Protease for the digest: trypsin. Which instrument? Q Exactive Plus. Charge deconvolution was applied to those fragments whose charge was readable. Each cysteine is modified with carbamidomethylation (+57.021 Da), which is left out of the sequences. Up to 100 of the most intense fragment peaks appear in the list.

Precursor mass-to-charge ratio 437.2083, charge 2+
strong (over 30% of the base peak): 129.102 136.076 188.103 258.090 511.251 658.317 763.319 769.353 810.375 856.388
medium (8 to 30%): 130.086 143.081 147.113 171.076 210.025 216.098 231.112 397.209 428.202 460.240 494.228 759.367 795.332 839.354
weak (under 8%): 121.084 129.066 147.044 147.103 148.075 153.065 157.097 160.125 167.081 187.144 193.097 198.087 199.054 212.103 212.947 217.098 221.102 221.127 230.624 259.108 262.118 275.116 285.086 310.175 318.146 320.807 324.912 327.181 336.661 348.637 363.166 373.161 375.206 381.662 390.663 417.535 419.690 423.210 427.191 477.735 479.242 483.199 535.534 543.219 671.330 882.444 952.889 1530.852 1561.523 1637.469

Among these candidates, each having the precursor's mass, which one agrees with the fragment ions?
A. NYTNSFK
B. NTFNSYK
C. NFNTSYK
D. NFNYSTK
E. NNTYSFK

B fits best. Count the b and y ions that match: 2 for A, 8 for B, 5 for C, 3 for D and 2 for E.

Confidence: 0.99
Fragment annotation:
147.113: y1 +K
310.175: y2 +Y
397.209: y3 +S
511.251: y4 +N
658.317: y5 +F
759.367: y6 +T
216.098: b2 +NT
363.166: b3 +F
129.102: y1-H2O
130.086: y1-NH3
494.228: y4-NH3
198.087: b2-H2O
188.103: a2
428.202: precursor-H2O++
136.076: imm(Y)